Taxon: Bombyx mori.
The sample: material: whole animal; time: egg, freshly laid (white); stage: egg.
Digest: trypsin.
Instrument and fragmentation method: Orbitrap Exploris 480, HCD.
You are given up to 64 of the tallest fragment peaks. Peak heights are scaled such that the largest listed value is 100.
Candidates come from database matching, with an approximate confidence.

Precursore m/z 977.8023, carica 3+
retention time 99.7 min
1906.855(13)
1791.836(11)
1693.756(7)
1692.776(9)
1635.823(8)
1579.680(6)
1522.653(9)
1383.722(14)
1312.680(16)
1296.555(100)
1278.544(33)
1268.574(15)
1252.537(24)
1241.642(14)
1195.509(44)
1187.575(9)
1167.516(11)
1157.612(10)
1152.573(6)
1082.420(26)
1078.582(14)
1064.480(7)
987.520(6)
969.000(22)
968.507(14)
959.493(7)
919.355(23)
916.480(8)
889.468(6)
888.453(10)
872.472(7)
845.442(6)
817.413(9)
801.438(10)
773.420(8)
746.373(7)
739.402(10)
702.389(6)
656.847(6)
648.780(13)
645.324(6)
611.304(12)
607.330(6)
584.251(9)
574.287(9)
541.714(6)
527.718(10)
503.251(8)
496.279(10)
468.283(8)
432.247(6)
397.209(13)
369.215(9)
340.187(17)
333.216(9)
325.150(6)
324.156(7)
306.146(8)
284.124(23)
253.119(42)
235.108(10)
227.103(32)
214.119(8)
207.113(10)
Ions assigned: 253.119 is y2 | 324.156 is y3 | 1635.823 is y15 | 919.355 is b8 | 1082.420 is b9 | 541.714 is b9++ | 1195.509 is b10 | 1296.555 is b11 | 648.780 is b11++ | 1522.653 is b13 | 1579.680 is b14 | 1692.776 is b15 | 1791.836 is b16 | 1906.855 is b17 | 1187.575 is b21++ | 235.108 is y2-H2O | 306.146 is y3-H2O | 611.304 is y11-H2O++ | 916.480 is y17-H2O++ | 1278.544 is b11-H2O | 1167.516 is a10 | 214.119 is int AAA | 227.103 is int PE | 284.124 is int PEG | 340.187 is int PEL | 397.209 is int PEGL | 468.283 is int KPEL | 496.279 is int PEGLV | 503.251 is int PELY | 574.287 is int PELYA | 645.324 is int PELYAA
Best hit: MSGEQRDDYLTPEGLVDKPELYAAAY
Confidence: very likely, 90%
Molecular formula: C129H195N31O45S
Calculated mass: 2930.3644 Da
Explained intensity: 63%
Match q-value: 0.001
Neutral mass: 2930.385 Da
Termini: one end was not made by the enzyme
Order not fixed by the main ion series: M1-D8, P12-E13, K18-L21, Y22-A23, A25-Y26